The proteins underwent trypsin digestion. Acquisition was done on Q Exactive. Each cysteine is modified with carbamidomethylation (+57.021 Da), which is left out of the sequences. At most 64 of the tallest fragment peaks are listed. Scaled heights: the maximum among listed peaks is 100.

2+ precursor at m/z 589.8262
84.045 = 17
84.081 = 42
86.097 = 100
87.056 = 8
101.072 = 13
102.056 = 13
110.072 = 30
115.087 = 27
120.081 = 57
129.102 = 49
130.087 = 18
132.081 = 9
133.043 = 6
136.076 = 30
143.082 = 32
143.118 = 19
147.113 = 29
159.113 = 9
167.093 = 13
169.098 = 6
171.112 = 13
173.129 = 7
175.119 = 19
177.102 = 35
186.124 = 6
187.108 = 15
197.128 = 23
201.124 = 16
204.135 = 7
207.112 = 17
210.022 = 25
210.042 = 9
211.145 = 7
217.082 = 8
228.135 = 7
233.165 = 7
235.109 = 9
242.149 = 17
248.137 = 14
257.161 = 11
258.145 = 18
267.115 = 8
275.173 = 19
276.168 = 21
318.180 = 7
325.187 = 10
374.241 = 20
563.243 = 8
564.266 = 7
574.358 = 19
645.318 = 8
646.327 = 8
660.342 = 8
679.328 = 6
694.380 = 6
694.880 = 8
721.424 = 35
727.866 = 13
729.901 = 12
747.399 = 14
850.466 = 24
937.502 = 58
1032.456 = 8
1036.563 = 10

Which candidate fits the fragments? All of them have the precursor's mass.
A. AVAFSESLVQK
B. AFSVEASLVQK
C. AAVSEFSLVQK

Answer: C
Matches among the b and y ions: 7 for A, 4 for B and 10 for C.

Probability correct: 99%
Interpreted peaks: 86.097 = imm(L/I), 937.502 = y8, 120.081 = imm(F), 129.102 = y1-H2O, 84.081 = imm(K-NH3), 721.424 = y6, 143.082 = b2, 147.113 = y1, 115.087 = a2, 850.466 = y7, 374.241 = y3, 275.173 = y2, 574.358 = y5, 143.118 = int AV-CO, 258.145 = y2-NH3, 130.087 = y1-NH3, 207.112 = int FS-CO, 84.045 = imm(E-H2O), 242.149 = b3, 201.124 = int SL, 187.108 = int VS, 102.056 = imm(E), 171.112 = int AV, 101.072 = imm(Q), 257.161 = y2-H2O, 1036.563 = y9, 159.113 = int VS-CO, 235.109 = int FS, 217.082 = int SE, 173.129 = int SL-CO, 228.135 = int VQ, 169.098 = int VS-H2O